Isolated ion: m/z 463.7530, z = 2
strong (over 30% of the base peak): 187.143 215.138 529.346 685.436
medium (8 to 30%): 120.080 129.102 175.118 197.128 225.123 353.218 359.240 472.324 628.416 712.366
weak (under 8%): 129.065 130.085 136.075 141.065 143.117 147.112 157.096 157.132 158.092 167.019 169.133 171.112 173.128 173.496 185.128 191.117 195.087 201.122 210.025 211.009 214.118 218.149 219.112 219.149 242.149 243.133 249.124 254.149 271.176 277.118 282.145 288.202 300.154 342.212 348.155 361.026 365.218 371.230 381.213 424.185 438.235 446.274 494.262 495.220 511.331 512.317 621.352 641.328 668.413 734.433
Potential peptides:
- TLAFEFAK: 0.99
Molecular formula: C45H67N9O12
Calculated monoisotopic mass: 925.4909 Da
Bonds covered: 6 of 7
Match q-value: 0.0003
From protein: E3 ISG15--protein ligase Herc6 (Herc6, F2Z461)
Protein positions: 499-506
Taxon: Mus musculus
Precursor neutral mass: 925.491 Da
Residues whose order the peaks leave open: T1-L2
Ions assigned:
147.112	y1
218.149	y2
365.218	y3
494.262	y4
641.328	y5
712.366	y6
215.138	b2
129.102	y1-H2O
130.085	y1-NH3
201.122	y2-NH3
197.128	b2-H2O
187.143	a2
348.155	internal AFE
424.185	internal FEF
495.220	internal AFEF
120.080	imm(F)
Probably co-isolated: ELGVGLALR, 2+, precursor 464.28. Ions: y1 175.118, b2 243.133, y2 288.202, b3 300.154, y3 359.240, y4 472.324, y5 529.346, y6 628.416, y7 685.436

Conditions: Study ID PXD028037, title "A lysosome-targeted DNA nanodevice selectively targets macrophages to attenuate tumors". Species of origin: Mus musculus. The digest was prepared with trypsin. The peptide ions were fragmented by HCD; the mass spectrometer was Orbitrap Fusion Lumos.